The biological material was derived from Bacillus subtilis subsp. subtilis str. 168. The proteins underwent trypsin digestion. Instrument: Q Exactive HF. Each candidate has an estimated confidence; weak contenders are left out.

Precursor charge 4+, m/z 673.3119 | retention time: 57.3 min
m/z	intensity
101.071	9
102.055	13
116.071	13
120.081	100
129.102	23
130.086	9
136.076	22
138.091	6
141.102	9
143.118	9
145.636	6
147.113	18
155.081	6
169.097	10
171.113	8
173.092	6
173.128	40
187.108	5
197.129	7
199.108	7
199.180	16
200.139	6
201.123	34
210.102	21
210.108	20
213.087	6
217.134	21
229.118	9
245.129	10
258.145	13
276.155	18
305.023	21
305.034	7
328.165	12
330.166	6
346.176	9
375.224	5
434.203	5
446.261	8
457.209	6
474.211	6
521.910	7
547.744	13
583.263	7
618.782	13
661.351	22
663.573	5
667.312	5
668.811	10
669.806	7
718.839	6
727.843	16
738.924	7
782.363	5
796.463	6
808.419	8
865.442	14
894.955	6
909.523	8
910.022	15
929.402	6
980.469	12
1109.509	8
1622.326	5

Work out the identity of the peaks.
{"y1": 147.113, "y2": 276.155, "y3": 375.224, "y4": 446.261, "y6": 661.351, "y7": 808.419, "y8": 865.442, "y9": 980.469, "y10": 1109.509, "y13 2+": 727.843, "b9 2+": 474.211, "b10 2+": 547.744, "b11 2+": 583.263, "b12 2+": 618.782, "b13 2+": 667.312, "y1-H2O": 129.102, "y1-NH3": 130.086, "y2-H2O": 258.145, "y13-H2O 2+": 718.839, "b2-CH4SO": 213.087, "b9-H2O": 929.402, "b15-H2O 2+": 782.363, "a1": 102.055, "prec-H2O 4+": 668.811, "int(AP-CO)": 141.102, "int(AV-CO)": 143.118, "int(TA-H2O)": 155.081, "int(AP)": 169.097, "int(AV)": 171.113, "int(TA)": 173.092, "int(VE-CO)": 201.123, "int(PF-CO)": 217.134, "int(VE)": 229.118, "int(PF)": 245.129, "int(PFT-H2O)": 328.165, "int(PFT)": 346.176, "int(FSQA)": 434.203, "immonium Q": 101.071, "immonium F": 120.081}

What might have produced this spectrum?
EM(ox)KPETAGSFAAPFTEDGFSQAVEK (prob. 0.99)

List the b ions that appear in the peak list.
b9, b10, b11, b12 and b13.